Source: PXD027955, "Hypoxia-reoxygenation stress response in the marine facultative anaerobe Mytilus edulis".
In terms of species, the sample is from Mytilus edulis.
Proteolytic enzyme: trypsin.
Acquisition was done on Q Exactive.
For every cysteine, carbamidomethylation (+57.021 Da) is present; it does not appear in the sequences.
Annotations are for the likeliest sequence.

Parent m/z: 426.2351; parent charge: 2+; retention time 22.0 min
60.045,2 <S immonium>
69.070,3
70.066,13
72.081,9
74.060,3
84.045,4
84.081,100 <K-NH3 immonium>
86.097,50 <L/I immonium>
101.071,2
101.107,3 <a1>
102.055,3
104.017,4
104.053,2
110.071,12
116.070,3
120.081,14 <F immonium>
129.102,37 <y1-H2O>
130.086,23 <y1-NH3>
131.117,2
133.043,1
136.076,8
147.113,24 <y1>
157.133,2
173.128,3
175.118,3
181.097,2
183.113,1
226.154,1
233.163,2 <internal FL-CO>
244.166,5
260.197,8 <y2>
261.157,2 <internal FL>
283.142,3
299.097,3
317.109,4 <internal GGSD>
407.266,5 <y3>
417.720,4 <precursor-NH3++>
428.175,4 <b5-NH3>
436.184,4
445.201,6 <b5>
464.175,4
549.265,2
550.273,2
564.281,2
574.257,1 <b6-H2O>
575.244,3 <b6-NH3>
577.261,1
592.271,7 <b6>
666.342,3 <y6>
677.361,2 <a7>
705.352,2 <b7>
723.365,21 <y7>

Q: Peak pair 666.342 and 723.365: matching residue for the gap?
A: The two peaks differ by 57.023; this matches glycine (G), residue mass 57.021.

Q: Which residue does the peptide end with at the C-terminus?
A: Lysine, i.e. K.

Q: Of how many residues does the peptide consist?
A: The peptide has 8 residues.

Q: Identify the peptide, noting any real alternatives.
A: KGGSDFLK (99%)

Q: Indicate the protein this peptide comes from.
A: NADH dehydrogenase [ubiquinone] 1 alpha subcomplex subunit 9, mitochondrial (MEDL_16880, A0A8S3R5Y8), residues 180 to 187.

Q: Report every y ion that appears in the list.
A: y1, y2, y3, y6 and y7.

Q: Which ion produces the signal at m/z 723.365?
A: m/z 723.365 is identified as y7, representing the last 7 residues (GGSDFLK), charge 1+.

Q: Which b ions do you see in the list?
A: b5, b6 and b7.